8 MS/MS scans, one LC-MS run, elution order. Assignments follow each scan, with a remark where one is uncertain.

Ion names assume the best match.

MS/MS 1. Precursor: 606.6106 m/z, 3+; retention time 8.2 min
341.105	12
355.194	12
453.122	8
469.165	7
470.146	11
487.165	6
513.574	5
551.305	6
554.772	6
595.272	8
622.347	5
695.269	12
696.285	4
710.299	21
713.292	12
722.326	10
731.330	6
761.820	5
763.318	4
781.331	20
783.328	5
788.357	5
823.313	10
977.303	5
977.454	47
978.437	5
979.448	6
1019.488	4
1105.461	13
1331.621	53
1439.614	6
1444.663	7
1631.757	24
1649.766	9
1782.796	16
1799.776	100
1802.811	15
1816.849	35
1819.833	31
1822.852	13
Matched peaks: {"341.105": "b3-NH3", "355.194": "int. PEK", "469.165": "b4-H2O", "470.146": "b4-NH3", "554.772": "b10(2+)", "595.272": "y5", "695.269": "b6-H2O", "710.299": "y6", "722.326": "y13-NH3(2+)", "761.820": "b14-H2O(2+)", "763.318": "y7-H2O", "781.331": "y7", "977.454": "y9", "1019.488": "b9-H2O", "1331.621": "y12", "1439.614": "b13"}
Assignment: QDNEPEKPVADSETKM
Chance of being right: 0.90
Calculated mass: 1816.8149 Da
Precursor neutral mass: 1816.810 Da

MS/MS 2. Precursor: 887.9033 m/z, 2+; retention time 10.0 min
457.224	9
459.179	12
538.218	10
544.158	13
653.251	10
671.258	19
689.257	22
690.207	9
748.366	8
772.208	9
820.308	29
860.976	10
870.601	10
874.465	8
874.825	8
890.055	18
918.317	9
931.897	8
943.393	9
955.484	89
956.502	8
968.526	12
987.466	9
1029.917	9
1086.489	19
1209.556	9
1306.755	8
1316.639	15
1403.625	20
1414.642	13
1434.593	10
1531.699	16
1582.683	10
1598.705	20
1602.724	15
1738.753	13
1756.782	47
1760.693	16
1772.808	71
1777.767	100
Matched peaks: {"459.179": "b4", "671.258": "b6-H2O", "820.308": "b7", "955.484": "y10", "1531.699": "y15", "1598.705": "b15"}
Assignment: DQQSTEMPRTGNGPVSA
Chance of being right: 0.90
Calculated mass: 1773.7952 Da
Precursor neutral mass: 1773.792 Da

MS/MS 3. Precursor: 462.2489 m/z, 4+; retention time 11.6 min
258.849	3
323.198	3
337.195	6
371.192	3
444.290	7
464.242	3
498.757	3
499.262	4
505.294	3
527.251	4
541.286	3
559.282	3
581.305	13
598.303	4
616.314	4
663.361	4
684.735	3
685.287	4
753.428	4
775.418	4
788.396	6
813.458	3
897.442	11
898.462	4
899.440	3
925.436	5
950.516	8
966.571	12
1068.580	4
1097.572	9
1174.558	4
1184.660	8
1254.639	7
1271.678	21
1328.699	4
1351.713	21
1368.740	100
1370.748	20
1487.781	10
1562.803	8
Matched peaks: {"444.290": "y4", "616.314": "int. PSAFGR", "753.428": "y7", "966.571": "y9", "1184.660": "y11", "1254.639": "y12-NH3", "1271.678": "y12", "1351.713": "y13-NH3", "1368.740": "y13", "1487.781": "y14-H2O", "1562.803": "y15"}
Assignment: [Acetyl]-AGLGHPSAFGRATHAVVR
Chance of being right: 0.90
Calculated mass: 1844.9758 Da
Precursor neutral mass: 1844.966 Da

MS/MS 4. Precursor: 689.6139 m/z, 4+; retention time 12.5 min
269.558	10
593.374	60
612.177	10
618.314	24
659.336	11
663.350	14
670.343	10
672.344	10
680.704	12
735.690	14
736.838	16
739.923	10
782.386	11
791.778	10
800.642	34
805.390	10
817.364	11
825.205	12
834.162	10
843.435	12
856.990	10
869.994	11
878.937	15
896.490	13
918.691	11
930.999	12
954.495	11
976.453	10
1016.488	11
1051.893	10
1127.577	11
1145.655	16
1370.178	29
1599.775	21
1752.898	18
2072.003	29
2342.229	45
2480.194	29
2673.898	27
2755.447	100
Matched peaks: {"593.374": "y5", "618.314": "b5", "954.495": "b8-H2O"}
Assignment: FENKVPEKQKLFQEDNGMPVHLK
Chance of being right: 0.60
Precursor neutral mass: 2754.426 Da

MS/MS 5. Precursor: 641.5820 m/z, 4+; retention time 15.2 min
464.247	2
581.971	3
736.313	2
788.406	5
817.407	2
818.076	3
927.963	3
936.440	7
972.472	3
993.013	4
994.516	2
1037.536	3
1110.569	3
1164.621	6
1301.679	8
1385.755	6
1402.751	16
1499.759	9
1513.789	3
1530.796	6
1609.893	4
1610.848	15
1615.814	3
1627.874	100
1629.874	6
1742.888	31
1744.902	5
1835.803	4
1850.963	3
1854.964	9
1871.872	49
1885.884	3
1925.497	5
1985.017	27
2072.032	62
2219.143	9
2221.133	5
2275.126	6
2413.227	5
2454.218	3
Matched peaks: {"788.406": "y20(3+)", "817.407": "y21(3+)", "927.963": "y15-NH3(2+)", "936.440": "b9", "993.013": "y16(2+)", "1385.755": "y11-NH3", "1402.751": "y11", "1513.789": "y12-NH3", "1530.796": "y12", "1609.893": "y13-H2O", "1610.848": "y13-NH3", "1627.874": "y13", "1742.888": "y14", "1854.964": "y15-NH3", "1985.017": "y16", "2072.032": "y17", "2219.143": "y18"}
Assignment: LSSGFSLEDPQTHANRIYRMIK
Chance of being right: 0.90
Calculated mass: 2562.3013 Da
Precursor neutral mass: 2562.299 Da

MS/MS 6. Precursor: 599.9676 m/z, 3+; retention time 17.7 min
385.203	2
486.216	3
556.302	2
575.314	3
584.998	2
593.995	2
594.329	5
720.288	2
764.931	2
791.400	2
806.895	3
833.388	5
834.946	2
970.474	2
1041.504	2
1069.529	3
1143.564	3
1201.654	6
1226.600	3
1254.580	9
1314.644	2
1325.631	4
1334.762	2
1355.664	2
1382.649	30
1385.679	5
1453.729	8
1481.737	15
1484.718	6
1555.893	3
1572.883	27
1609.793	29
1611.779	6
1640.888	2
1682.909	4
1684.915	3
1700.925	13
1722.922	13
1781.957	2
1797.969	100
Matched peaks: {"833.388": "b7", "970.474": "b8", "1069.529": "b9", "1325.631": "b12", "1382.649": "b13", "1481.737": "b14", "1609.793": "b15"}
Assignment: MRECISIHVGQAGVQIG
Chance of being right: 0.85
Calculated mass: 1796.9026 Da
Precursor neutral mass: 1796.881 Da

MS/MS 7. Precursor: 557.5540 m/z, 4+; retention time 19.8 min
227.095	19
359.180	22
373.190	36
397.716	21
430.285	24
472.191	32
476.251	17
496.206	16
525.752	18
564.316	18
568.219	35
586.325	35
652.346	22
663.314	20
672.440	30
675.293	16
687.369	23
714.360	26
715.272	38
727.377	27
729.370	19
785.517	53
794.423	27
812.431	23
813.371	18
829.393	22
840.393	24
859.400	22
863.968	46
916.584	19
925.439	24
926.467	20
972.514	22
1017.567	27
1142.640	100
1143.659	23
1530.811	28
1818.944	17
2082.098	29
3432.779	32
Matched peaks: {"373.190": "b3", "672.440": "y6", "729.370": "b6", "785.517": "y7", "840.393": "b7-H2O", "863.968": "y15(2+)", "1142.640": "y10"}
Assignment: MQLKPMEINPEMLNKVLAK
Chance of being right: 0.90
Calculated mass: 2226.1938 Da
Precursor neutral mass: 2226.187 Da

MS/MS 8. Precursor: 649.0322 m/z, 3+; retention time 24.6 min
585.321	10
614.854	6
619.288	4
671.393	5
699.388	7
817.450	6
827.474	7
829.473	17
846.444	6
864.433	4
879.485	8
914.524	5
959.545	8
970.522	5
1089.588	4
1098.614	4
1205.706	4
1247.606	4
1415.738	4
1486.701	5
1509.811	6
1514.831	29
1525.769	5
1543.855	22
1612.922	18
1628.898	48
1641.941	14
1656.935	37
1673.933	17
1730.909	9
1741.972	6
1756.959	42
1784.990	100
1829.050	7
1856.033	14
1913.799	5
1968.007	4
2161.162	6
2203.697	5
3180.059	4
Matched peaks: {"970.522": "y10-NH3", "1543.855": "b14", "1612.922": "y15-NH3", "1656.935": "b15", "1784.990": "b16", "1856.033": "b17"}
Assignment: [Acetyl]-TATLRPYLSAVRATLQAA
Chance of being right: 0.80
Precursor neutral mass: 1944.075 Da

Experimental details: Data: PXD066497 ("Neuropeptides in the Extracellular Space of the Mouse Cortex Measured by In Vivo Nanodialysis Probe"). The material is from Mus musculus. Enzyme: none (no digestion step). Spectra from timsTOF Pro.